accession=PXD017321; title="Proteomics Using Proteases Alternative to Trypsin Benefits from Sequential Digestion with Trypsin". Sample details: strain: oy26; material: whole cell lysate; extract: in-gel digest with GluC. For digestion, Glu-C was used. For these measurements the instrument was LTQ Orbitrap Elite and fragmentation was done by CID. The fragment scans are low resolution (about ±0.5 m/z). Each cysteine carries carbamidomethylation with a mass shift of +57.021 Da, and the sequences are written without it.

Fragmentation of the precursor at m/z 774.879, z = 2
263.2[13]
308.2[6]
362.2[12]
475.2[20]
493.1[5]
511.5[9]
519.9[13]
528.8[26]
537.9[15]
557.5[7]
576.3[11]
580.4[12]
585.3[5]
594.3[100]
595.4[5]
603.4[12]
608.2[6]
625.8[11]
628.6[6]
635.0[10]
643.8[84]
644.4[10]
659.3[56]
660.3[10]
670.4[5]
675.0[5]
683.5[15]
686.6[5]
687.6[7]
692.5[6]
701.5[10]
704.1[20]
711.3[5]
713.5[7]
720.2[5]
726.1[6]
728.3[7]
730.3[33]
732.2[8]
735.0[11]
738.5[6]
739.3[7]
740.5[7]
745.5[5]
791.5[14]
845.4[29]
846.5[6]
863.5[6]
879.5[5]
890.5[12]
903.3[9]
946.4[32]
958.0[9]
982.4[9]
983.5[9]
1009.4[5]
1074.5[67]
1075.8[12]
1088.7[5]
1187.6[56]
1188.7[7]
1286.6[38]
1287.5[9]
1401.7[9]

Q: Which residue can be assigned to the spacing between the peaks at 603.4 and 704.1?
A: The residue matching the gap of 100.7 is threonine (T), residue mass 101.0.

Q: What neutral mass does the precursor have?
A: A neutral mass of 1547.743 Da follows from (m/z − 1.00728) × 2.

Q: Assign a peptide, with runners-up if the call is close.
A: [Acetyl]-STASNRVSTQIVDE (firm, 99%)

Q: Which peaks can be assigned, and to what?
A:
y2: 263.2
y3: 362.2
y4: 475.2
b10^2: 537.9
y5-H2O: 585.3
b11^2: 594.3
y5: 603.4
b12^2: 643.8
b6: 659.3
b6+i: 660.3
b13^2 or y13-H2O^2: 701.5
y6: 704.1
b7-H2O: 740.5
y7: 791.5
b8: 845.4
b8+i: 846.5
y8: 890.5
b9: 946.4
b10: 1074.5
b11: 1187.6
b11+i: 1188.7
b12: 1286.6
b12+i: 1287.5
b13: 1401.7

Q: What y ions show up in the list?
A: y2, y3, y4, y5, y6, y7 and y8.